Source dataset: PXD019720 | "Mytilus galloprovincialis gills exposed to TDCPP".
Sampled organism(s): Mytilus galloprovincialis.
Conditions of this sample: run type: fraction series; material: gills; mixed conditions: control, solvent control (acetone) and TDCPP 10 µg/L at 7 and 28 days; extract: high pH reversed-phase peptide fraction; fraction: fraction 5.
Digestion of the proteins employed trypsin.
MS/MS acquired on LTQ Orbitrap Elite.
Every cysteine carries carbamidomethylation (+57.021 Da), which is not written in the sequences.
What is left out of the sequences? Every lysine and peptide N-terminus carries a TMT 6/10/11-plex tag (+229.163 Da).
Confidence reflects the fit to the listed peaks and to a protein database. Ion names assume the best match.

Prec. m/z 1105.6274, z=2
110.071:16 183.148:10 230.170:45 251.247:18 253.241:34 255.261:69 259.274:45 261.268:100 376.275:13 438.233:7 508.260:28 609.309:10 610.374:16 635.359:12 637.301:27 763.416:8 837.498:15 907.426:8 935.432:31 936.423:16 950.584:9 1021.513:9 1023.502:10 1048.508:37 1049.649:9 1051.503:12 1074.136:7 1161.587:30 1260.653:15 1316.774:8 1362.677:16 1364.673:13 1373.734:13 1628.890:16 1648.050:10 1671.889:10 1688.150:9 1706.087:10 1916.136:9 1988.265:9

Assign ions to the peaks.
y1 = 376.28, y3 = 610.37, y5 = 837.50, y6 = 950.58, y7 = 1049.65, b2 = 508.26, b3 = 637.30, b6 = 935.43, b7 = 1048.51, b8 = 1161.59, b9 = 1260.65, b10 = 1373.73, b13 = 1671.89, a3 = 609.31, a6 = 907.43, tag ion = 230.17

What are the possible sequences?
1. YDEPSNIIVLQVAYK: secure, 99%

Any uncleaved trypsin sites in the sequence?
Zero missed sites.